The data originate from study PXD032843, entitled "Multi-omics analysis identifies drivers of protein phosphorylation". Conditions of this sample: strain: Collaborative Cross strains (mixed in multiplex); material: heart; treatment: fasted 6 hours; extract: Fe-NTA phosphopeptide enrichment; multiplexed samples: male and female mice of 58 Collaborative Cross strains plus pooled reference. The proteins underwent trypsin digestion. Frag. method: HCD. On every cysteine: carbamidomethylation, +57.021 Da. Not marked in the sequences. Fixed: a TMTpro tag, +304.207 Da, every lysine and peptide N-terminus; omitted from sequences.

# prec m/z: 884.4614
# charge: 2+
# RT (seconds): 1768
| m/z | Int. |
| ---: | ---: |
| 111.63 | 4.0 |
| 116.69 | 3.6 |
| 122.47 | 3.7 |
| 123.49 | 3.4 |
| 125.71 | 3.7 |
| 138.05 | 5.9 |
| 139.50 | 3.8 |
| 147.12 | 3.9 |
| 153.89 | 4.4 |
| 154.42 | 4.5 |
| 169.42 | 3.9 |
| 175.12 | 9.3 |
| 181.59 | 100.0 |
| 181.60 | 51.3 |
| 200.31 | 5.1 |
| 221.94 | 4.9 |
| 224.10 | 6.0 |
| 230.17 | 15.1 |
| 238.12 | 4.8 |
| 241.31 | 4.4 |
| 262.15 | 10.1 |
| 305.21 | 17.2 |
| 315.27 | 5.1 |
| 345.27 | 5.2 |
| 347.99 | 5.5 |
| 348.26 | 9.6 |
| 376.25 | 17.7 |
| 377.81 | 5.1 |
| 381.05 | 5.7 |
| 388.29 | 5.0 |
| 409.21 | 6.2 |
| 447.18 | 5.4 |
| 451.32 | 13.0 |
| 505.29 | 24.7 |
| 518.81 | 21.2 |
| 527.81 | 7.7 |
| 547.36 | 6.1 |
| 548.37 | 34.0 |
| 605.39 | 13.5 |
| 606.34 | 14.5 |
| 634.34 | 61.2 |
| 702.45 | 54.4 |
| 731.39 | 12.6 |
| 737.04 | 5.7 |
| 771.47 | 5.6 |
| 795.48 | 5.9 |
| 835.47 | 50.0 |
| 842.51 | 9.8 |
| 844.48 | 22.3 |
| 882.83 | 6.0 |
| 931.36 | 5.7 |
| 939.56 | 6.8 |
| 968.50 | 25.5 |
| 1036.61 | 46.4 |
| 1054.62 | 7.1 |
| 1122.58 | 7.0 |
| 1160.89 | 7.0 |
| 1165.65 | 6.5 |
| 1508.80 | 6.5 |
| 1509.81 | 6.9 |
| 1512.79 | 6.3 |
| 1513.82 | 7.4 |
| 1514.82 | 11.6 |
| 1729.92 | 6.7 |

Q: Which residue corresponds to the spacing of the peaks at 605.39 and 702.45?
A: The step is 97.06; proline (P) has residue mass 97.05 and matches it.

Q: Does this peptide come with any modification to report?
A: Yes. Present: phosphorylation on S7.

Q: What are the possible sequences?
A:
  AEEPPAS[Phospho]PGPK (confident)

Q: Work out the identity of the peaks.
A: 305.21 = intact tag | 348.26 = a1 | 376.25 = b1 | 451.32 = y1 | 505.29 = b2 | 518.81 = y8-H3PO4²⁺ | 548.37 = y2 | 605.39 = y3 | 606.34 = a3 | 634.34 = b3 | 702.45 = y4 | 731.39 = b4 | 771.47 = y5-H3PO4 | 835.47 = parent-H3PO4²⁺ | 842.51 = y6-H3PO4 | 939.56 = y7-H3PO4 | 968.50 = b7-H3PO4 | 1036.61 = y8-H3PO4 | 1165.65 = y9-H3PO4

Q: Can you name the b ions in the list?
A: b1, b2, b3 and b4.

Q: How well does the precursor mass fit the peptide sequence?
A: Taking 884.4623 as the calculated m/z, the error equals -1.1 ppm.

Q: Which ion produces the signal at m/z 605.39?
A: Ion: y3. m/z: 605.39. Corresponds to the last 3 residues (GPK), charge 1+.